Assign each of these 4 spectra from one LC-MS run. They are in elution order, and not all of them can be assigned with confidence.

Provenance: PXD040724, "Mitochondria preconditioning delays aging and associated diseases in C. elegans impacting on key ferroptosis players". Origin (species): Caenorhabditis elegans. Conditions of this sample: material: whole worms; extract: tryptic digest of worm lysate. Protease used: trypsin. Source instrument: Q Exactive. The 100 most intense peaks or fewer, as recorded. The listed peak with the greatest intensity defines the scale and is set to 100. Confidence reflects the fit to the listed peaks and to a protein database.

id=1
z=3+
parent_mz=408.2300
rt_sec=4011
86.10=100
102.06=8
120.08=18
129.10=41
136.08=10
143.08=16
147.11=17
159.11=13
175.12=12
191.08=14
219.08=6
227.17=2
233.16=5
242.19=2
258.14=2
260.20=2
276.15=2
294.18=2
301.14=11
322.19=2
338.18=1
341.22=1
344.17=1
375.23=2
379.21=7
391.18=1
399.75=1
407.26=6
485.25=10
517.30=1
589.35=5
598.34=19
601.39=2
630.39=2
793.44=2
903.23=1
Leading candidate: not identified

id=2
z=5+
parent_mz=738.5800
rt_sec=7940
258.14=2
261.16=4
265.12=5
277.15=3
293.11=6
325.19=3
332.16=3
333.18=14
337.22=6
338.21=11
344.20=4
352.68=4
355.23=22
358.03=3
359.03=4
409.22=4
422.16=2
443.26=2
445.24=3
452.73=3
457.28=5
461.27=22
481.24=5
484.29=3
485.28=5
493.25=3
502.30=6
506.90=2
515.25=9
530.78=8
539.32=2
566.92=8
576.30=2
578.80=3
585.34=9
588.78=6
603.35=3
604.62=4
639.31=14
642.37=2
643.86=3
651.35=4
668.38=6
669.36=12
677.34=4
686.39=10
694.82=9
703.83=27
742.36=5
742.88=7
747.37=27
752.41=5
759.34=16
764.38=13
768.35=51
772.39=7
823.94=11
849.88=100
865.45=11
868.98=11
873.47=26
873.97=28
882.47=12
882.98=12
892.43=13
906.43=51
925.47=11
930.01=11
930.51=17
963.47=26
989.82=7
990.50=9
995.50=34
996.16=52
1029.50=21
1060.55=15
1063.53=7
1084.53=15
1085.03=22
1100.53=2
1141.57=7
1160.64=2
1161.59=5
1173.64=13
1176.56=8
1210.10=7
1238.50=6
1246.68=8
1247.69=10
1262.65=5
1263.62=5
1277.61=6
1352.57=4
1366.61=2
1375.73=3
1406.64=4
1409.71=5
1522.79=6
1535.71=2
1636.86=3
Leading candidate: no peptide assigned
A peptide near this m/z would explain some peaks: QLLFTTPNLNQHISGVILYEETFHQSTDKGEK, 5+, precursor 738.38. Ions: y3 = 333.18; b3 = 355.23; y4 = 461.27; b4 = 502.30; y5 = 576.30; b5 = 603.35; y6 = 677.34; y7 = 764.38; y8 = 892.43; y9 = 1029.50; y10 = 1176.56; y11 = 1277.61

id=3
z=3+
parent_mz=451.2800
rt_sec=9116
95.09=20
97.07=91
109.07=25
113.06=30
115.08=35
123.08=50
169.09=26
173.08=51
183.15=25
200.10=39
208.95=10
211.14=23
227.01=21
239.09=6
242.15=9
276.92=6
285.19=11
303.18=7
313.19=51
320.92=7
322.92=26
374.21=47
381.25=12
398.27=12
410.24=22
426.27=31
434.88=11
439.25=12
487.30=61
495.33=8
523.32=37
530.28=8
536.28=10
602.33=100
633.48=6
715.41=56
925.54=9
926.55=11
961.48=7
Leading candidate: AGALIPLLDLAQR at M+1
Est. probability: 0.90
Bonds covered: 9 of 12
Marked peaks: int. IP-CO = 183.15; b3 = 200.10; int. IP = 211.14; int. GAL = 242.15; a4 = 285.19; y2 = 303.18; b4 = 313.19; y3 = 374.21; a5 = 398.27; b5 = 426.27; int. PLLD = 439.25; y4 = 487.30; b6 = 523.32; y5 = 602.33; y6 = 715.41; y8 = 925.54

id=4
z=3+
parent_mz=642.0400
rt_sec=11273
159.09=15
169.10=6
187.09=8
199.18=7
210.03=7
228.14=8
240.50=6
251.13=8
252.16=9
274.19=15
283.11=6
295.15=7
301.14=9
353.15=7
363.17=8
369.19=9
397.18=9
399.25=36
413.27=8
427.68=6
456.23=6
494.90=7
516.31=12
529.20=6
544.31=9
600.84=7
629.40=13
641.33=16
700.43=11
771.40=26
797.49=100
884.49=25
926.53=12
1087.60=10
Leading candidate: FGPNELILLEPALLEVR at M+1
Est. probability: 0.90
Bonds covered: 8 of 16
Marked peaks: int. PA = 169.10; b2-H2O = 187.09; y2 = 274.19; y7²⁺ = 399.25; y4 = 516.31; y5 = 629.40; y6 = 700.43; b7 = 771.40; y7 = 797.49; b8 = 884.49; y8 = 926.53